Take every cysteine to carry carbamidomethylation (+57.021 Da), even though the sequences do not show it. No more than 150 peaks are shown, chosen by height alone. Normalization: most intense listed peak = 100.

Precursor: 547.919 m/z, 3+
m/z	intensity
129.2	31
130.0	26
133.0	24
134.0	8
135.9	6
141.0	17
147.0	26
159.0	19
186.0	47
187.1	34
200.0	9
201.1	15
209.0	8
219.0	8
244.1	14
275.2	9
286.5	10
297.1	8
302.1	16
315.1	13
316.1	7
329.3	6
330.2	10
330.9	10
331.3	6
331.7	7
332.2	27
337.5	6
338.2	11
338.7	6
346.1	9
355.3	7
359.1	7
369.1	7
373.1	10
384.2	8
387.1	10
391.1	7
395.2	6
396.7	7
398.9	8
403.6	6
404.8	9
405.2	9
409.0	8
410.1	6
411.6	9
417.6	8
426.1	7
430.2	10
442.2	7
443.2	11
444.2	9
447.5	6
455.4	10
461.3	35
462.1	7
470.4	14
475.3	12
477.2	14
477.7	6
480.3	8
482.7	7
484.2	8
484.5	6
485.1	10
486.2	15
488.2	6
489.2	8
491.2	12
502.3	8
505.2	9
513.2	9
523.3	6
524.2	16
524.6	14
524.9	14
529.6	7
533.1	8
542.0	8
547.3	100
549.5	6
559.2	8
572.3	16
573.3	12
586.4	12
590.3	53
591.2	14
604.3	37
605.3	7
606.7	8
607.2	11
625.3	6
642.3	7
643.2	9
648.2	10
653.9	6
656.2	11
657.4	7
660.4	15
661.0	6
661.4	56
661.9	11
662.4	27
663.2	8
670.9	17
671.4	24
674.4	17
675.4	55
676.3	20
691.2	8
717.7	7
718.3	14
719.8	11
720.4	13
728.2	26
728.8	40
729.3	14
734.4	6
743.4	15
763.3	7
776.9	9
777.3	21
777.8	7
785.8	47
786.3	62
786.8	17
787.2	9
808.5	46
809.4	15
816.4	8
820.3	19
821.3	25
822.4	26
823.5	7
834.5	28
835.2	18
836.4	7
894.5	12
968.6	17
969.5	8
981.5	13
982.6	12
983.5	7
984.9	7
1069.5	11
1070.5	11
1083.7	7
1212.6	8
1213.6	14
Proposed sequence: ADDKE[Methyl]TCFAEEGKK (85%)
Theoretical neutral mass: 1640.7352 Da
Bond coverage: 12 of 13
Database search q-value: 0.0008
Protein match: Albumin (ALB, P02768)
Location: 585-598
Residues the ladder does not order: T6-C7
Peak identities: 147.0 (y1); 275.2 (y2); 302.1 (b3); 332.2 (y3); 404.8 (y7^2+); 417.6 (b7^2+); 430.2 (b4); 443.2 (y4-H2O); 461.3 (y4); 462.1 (y4 isotope); 491.2 (b8^2+); 572.3 (y5-H2O); 590.3 (y5); 606.7 (y10^2+); 656.2 (b6-H2O or b11^2+); 661.4 (y6); 670.9 (y11^2+); 675.4 (b12-H2O^2+); 728.8 (y12^2+); 786.3 (y13^2+); 808.5 (y7); 809.4 (y7 isotope); 834.5 (b7); 981.5 (b8); 1069.5 (y9); 1212.6 (y10)

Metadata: The sample was taken from Homo sapiens. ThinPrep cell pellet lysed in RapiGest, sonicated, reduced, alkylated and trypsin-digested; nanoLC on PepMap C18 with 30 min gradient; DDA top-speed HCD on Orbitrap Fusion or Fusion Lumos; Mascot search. Sample details: material: cervical cytology cells (ThinPrep liquid-based sample); method: Orbitrap Fusion, DDA. Cleaved with trypsin. Low-resolution MS/MS; allow 0.5 m/z on fragment masses.